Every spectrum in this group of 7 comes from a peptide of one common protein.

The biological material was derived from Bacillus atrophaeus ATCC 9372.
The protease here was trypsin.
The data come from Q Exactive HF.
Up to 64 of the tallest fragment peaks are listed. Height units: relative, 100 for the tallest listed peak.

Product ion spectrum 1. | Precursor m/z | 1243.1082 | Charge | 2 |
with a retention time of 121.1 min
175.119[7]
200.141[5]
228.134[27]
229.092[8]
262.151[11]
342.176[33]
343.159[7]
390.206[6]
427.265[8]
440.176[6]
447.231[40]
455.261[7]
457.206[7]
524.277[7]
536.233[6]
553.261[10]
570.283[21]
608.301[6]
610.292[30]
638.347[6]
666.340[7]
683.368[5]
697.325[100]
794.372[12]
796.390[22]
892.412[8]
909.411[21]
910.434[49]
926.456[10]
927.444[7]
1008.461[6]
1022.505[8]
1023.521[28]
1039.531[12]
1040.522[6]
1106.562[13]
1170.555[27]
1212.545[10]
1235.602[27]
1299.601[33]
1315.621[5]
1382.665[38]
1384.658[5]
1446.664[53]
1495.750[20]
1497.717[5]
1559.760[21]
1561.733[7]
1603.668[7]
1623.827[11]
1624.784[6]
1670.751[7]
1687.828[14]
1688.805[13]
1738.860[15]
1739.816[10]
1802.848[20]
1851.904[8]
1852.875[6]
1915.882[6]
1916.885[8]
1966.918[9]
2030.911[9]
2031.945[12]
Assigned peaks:
175.12  y1 +R
262.15  y2 +S
390.21  y3 +Q
447.23  y4 +G
610.29  y5 +Y
697.33  y6 +S
796.39  y7 +V
910.43  y8 +N
1023.52  y9 +L
1170.56  y10 +M(ox)
1299.60  y11 +E
1446.66  y12 +F
1559.76  y13 +L
1802.85  y15 +DQ
228.13  b2 +IN
342.18  b3 +N
455.26  b4 +L
570.28  b5 +D
683.37  b6 +L
926.46  b8 +DQ
1039.53  b9 +L
1106.56  y10-CH4SO
1235.60  y11-CH4SO
1382.67  y12-CH4SO
1495.75  y13-CH4SO
553.26  b5-NH3
666.34  b6-NH3
1022.51  b9-NH3
200.14  a2
427.27  a4
229.09  int NN
343.16  int NLD
457.21  int NNLD
Top hit: INNLDLDQLFEM(ox)LNVSYGQSR
How sure: 99%

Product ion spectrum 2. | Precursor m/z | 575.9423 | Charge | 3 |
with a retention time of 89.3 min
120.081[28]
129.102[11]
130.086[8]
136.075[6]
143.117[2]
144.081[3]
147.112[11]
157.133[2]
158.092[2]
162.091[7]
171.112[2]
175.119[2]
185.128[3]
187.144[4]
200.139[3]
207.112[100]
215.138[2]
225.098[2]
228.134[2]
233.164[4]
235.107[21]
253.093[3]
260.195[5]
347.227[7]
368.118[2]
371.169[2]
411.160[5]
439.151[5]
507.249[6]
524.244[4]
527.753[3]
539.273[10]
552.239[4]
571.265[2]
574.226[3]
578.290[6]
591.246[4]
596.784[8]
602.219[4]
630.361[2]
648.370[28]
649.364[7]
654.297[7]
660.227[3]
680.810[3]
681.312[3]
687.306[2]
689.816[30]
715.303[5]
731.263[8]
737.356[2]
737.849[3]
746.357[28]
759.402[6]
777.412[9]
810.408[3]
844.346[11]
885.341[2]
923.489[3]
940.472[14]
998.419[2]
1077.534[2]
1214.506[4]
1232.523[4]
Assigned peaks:
147.11  y1 +K
260.20  y2 +L
347.23  y3 +S
648.37  y6 +PGF
777.41  y7 +E
940.47  y8 +Y
1077.53  y9 +H
539.27  y9 2+
596.78  y10 2+ +D
654.30  y11 2+ +D
689.82  y12 2+ +A
746.36  y13 2+ +I
235.11  b2 +SF
1232.52  b11
129.10  y1-H2O
130.09  y1-NH3
630.36  y6-H2O
759.40  y7-H2O
680.81  y12-H2O 2+
737.36  y13-H2O 2+
737.85  y13-NH3 2+
1214.51  b11-H2O
207.11  a2
157.13  int IA-CO
185.13  int IA
225.10  int DH-CO
253.09  int DH
368.12  int DDH
120.08  imm(F)
136.08  imm(Y)
681.31  y12-H2O 2+ isotope
Top hit: SFIADDHYEPGFSLK
How sure: 99%

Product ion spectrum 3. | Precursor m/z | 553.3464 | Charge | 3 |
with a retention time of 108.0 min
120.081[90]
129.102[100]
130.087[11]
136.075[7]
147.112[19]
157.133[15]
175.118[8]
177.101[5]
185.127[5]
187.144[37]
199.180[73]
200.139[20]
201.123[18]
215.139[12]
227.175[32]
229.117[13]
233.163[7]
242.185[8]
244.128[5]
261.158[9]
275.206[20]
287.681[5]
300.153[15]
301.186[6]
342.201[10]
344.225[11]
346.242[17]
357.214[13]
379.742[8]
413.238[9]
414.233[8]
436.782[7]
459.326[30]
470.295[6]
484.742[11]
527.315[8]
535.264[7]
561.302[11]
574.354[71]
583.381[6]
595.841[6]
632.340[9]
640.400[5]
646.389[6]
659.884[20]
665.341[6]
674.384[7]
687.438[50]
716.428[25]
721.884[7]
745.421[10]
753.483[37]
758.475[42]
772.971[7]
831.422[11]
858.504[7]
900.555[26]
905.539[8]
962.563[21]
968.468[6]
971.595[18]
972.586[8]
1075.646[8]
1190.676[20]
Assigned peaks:
147.11  y1 +K
275.21  y2 +K
346.24  y3 +A
459.33  y4 +L
574.35  y5 +D
287.68  y5 2+
687.44  y6 +L
344.23  y6 2+
758.48  y7 +A
379.74  y7 2+
905.54  y8 +F
962.56  y9 +G
1075.65  y10 +L
1190.68  y11 +D
595.84  y11 2+
659.88  y12 2+ +K
716.43  y13 2+ +L
772.97  y14 2+ +L
227.18  b2 +LL
583.38  b5 +LKD
753.48  b7 +LG
900.56  b8 +F
971.60  b9 +A
129.10  y1-H2O
130.09  y1-NH3
199.18  a2
157.13  int AL-CO
185.13  int AL
200.14  int AK
201.12  int DL-CO
229.12  int DL
242.19  int LK
244.13  int KD
300.15  int ALD
342.20  int LDL
357.21  int LKD
413.24  int ALDL
414.23  int KDLG
470.30  int LLKD
120.08  imm(F)
Top hit: LLLKDLGFALDLAKK
How sure: 99%

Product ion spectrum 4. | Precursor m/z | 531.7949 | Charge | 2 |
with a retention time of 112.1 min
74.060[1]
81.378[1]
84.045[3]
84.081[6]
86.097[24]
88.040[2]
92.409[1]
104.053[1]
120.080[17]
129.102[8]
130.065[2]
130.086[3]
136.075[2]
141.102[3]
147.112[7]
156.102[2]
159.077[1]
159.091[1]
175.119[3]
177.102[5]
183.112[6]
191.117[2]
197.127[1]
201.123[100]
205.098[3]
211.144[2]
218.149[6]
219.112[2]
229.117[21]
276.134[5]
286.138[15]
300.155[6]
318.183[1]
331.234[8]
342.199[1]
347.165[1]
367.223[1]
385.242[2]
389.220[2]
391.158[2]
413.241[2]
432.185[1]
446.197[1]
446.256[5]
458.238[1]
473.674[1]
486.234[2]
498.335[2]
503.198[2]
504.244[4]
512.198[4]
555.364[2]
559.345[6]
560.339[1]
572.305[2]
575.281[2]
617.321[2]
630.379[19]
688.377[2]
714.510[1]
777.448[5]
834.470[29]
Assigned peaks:
147.11  y1 +K
218.15  y2 +A
331.23  y3 +L
446.26  y4 +D
559.35  y5 +L
630.38  y6 +A
777.45  y7 +F
834.47  y8 +G
229.12  b2 +DL
286.14  b3 +G
504.24  b5 +FA
617.32  b6 +L
129.10  y1-H2O
130.09  y1-NH3
486.23  b5-H2O
88.04  a1
201.12  a2
177.10  int GF-CO
191.12  int FA-CO
205.10  int GF
219.11  int FA
276.13  int GFA
300.16  int ALD
342.20  int LDL
413.24  int ALDL
84.08  imm(K-NH3)
86.10  imm(L/I)
120.08  imm(F)
Top hit: DLGFALDLAK
How sure: 99%

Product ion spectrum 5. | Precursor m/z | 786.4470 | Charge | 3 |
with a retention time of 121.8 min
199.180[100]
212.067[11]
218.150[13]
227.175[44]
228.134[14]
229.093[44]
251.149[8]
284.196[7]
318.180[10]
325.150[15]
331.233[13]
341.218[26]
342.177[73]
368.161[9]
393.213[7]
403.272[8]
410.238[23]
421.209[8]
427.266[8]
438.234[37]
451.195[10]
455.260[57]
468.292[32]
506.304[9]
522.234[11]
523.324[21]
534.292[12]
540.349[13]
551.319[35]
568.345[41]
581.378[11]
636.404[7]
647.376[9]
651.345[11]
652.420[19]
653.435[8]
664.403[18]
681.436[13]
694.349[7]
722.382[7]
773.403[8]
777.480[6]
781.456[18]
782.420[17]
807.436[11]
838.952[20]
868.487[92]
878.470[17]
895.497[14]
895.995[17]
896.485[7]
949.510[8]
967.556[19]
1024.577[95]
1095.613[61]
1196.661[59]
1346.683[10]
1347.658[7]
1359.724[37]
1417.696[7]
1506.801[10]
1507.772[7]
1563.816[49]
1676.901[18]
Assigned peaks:
218.15  y2 +AK
331.23  y3 +L
468.29  y4 +H
581.38  y5 +L
652.42  y6 +A
781.46  y7 +E
868.49  y8 +S
967.56  y9 +V
1024.58  y10 +G
1095.61  y11 +A
1196.66  y12 +T
1359.72  y13 +Y
1506.80  y14 +F
1563.82  y15 +G
1676.90  y16 +I
838.95  y16 2+
895.50  y17 2+ +L
227.18  b2 +LI
341.22  b3 +N
455.26  b4 +N
568.35  b5 +L
681.44  b6 +L
773.40  y15-H2O 2+
438.23  b4-NH3
551.32  b5-NH3
664.40  b6-NH3
777.48  b7-NH3
199.18  a2
427.27  a4
540.35  a5
653.44  a6
228.13  int IN
229.09  int NN
251.15  int LH
284.20  int LIG
318.18  int IGF
342.18  int INN
368.16  int GFY
896.00  y17 2+ isotope
Top hit: LINNLLIGFYTAGVSEALHLAK
How sure: 99%

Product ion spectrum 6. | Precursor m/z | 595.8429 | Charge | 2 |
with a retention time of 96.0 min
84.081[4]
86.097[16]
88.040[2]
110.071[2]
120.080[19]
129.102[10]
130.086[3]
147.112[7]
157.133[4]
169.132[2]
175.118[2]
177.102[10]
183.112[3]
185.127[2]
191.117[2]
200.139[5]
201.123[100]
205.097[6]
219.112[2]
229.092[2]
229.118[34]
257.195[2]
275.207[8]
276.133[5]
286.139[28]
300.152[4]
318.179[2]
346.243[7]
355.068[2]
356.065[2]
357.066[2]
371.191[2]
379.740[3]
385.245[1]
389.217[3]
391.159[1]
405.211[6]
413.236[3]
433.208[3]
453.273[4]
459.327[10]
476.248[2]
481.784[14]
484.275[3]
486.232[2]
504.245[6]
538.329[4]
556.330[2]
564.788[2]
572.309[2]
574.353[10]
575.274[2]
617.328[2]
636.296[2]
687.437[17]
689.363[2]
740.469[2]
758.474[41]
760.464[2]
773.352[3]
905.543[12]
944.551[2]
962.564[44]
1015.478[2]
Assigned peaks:
147.11  y1 +K
275.21  y2 +K
346.24  y3 +A
459.33  y4 +L
574.35  y5 +D
687.44  y6 +L
758.47  y7 +A
379.74  y7 2+
905.54  y8 +F
453.27  y8 2+
962.56  y9 +G
481.78  y9 2+
538.33  y10 2+ +L
229.12  b2 +DL
286.14  b3 +G
433.21  b4 +F
504.25  b5 +A
617.33  b6 +L
129.10  y1-H2O
130.09  y1-NH3
257.20  y2-H2O
740.47  y7-H2O
944.55  y9-H2O
486.23  b5-H2O
88.04  a1
201.12  a2
405.21  a4
476.25  a5
157.13  int AL-CO
177.10  int GF-CO
185.13  int AL
191.12  int FA-CO
200.14  int AK
205.10  int GF
219.11  int FA
276.13  int GFA
300.15  int ALD
318.18  int LGF
389.22  int LGFA
413.24  int ALDL
84.08  imm(K-NH3)
86.10  imm(L/I)
120.08  imm(F)
Top hit: DLGFALDLAKK
How sure: 99%

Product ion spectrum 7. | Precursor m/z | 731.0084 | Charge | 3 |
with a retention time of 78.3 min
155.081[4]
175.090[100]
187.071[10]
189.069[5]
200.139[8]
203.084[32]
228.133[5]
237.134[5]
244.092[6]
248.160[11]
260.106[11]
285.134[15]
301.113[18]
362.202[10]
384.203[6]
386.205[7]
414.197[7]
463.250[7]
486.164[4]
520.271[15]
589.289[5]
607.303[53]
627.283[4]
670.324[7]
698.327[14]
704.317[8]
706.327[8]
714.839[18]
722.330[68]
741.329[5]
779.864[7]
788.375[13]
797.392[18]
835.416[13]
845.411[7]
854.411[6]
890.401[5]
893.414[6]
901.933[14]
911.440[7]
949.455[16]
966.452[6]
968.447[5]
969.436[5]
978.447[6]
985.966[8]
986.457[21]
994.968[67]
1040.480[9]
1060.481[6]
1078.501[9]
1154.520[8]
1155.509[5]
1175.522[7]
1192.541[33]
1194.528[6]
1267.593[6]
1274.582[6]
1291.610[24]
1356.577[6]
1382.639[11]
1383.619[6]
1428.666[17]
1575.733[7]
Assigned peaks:
248.16  y2 +TK
362.20  y3 +N
463.25  y4 +T
520.27  y5 +G
607.30  y6 +S
722.33  y7 +D
835.42  y8 +I
949.46  y9 +N
1078.50  y10 +E
1192.54  y11 +N
1291.61  y12 +V
1428.67  y13 +H
714.84  y13 2+
1575.73  y14 +F
788.38  y14 2+
901.93  y16 2+ +NI
966.45  y17 2+ +E
994.97  y18 2+ +G
1060.48  y19 2+ +M
203.08  b2 +AM
260.11  b3 +G
589.29  y6-H2O
704.32  y7-H2O
1175.52  y11-NH3
1274.58  y12-NH3
706.33  y13-NH3 2+
779.86  y14-NH3 2+
893.41  y16-NH3 2+
985.97  y18-H2O 2+
986.46  y18-NH3 2+
486.16  b5-NH3
175.09  a2
187.07  int GE
189.07  int MG
200.14  int NI-CO
228.13  int NI
237.13  int HV
244.09  int EN
285.13  int FH
301.11  int GEN
384.20  int FHV
414.20  int GENI
Top hit: AMGENIFHVNENIDSGTNTK
How sure: 99%

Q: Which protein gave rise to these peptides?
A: 3-hydroxyisobutyrate dehydrogenase (BATR1942_02815, A0ABM5LUM6).

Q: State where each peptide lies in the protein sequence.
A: AMGENIFHVNENIDSGTNTK (153-172), LINNLLIGFYTAGVSEALHLAK (173-194), INNLDLDQLFEMLNVSYGQSR (195-215), SFIADDHYEPGFSLK (223-237), LLLKDLGFALDLAKK (238-252), DLGFALDLAK (242-251), DLGFALDLAKK (242-252).

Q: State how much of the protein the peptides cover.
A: 32%, that is 93 of 294 residues.